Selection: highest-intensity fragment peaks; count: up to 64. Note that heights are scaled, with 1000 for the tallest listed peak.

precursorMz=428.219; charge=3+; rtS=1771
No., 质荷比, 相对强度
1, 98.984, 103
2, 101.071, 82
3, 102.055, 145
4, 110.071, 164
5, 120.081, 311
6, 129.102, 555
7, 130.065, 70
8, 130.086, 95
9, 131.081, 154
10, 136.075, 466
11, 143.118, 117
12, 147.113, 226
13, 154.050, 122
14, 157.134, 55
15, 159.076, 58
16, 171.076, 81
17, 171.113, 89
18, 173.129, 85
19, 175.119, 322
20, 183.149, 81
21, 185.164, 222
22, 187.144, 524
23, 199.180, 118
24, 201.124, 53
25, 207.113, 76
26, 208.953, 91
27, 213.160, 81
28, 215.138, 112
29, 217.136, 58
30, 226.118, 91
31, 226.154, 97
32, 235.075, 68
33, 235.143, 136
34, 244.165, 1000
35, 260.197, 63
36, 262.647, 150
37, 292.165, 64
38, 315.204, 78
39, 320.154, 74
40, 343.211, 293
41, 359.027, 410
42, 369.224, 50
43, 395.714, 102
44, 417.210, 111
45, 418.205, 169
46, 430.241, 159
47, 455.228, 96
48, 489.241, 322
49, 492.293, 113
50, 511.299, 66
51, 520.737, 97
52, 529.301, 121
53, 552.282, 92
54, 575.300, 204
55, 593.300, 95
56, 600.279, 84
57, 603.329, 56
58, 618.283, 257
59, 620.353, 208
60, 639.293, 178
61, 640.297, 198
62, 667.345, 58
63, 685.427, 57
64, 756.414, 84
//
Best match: YKYPLEANER - 99%
Modified residues: none | Bonds covered: 7 of 9 | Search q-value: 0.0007 | Organism: Nasonia vitripennis
Peaks accounted for:
136.075  immonium Y
175.119  y1
489.241  y4
618.283  y5
418.205  y3
102.055  immonium E
455.228  b3
552.282  b4
600.279  y5-H2O
292.165  b2

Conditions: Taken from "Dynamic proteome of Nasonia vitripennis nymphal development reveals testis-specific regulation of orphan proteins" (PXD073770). Sample: Nasonia vitripennis. The proteins were cleaved with trypsin. Which instrument? Q Exactive HF.